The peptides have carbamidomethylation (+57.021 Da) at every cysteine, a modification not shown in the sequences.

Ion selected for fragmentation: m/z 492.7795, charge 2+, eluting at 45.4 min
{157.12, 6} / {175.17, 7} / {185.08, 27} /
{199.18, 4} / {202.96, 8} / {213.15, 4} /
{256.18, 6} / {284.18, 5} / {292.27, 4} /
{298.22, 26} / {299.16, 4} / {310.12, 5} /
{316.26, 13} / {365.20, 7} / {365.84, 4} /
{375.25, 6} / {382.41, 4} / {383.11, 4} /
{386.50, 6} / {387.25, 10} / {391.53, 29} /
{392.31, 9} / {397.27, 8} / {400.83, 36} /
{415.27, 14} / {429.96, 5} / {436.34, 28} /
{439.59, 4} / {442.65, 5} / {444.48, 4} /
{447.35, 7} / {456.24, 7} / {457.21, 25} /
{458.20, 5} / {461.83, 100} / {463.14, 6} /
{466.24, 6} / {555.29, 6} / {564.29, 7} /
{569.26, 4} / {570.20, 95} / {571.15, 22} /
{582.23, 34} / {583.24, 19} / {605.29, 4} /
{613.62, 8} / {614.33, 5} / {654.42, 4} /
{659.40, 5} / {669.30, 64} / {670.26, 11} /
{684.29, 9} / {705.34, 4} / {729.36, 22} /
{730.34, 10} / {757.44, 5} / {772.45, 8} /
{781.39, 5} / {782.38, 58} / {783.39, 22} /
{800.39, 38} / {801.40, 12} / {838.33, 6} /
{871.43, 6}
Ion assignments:
- a2, 175.17
- b2-H2O, 185.08
- b3-H2O, 298.22
- y2, 310.12
- b3, 316.26
- a4, 387.25
- b4-H2O, 397.27
- b4, 415.27
- y3, 457.21
- y3 isotope, 458.20
- y4, 570.20
- y4 isotope, 571.15
- y5, 669.30
- y5 isotope, 670.26
- y6, 782.38
- y6 isotope, 783.39
Best match: TTLVIM[+15.9949]ER[+6.0201]
Reliability: near certain
Elemental formula: C35[13C]6H75N11O14S
Theoretical neutral mass: 983.5417 Da
Intensity explained: 44%
From protein: Importin subunit beta-1 (KPNB1, Q14974)
Organism: Homo sapiens

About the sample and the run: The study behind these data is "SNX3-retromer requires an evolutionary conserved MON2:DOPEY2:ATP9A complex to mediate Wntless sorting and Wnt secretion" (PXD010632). Taxon: Homo sapiens. Sample details: strain: RPE-1; material: cell lysate; extract: GFP nanotrap immunoprecipitation; silac channels: GFP (light), GFP-SNX3 (medium), GFP-SNX12 (heavy). Digest: trypsin. Spectra were recorded on LTQ Orbitrap Velos using CID fragmentation. Fragment tolerance: 0.5 m/z.